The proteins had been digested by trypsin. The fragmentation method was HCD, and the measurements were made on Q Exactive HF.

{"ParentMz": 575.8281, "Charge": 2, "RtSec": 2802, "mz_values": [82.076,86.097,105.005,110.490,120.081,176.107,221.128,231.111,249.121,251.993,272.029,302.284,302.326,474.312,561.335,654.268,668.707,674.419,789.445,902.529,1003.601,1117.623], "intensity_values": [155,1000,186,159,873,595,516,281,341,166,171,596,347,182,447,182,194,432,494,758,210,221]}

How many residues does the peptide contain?
10 residues in total.

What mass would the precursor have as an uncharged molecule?
1149.642 Da, found by subtracting 1.00728 from the m/z and multiplying the difference by 2.

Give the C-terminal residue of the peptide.
R, that is, arginine.

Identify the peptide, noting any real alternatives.
- FTLDLSLVSR - 0.99

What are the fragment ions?
- y5, 561.335
- y6 +L, 674.419
- y7 +D, 789.445
- y8 +L, 902.529
- b2 +FT, 249.121
- b2-H2O, 231.111
- a2, 221.128
- Imm-L/I, 86.097
- Imm-F, 120.081

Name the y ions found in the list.
y5, y6, y7 and y8.

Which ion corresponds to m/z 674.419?
For m/z 674.419, the assignment is y6: the last 6 residues (LSLVSR), charge 1+.

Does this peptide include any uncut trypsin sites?
It has none.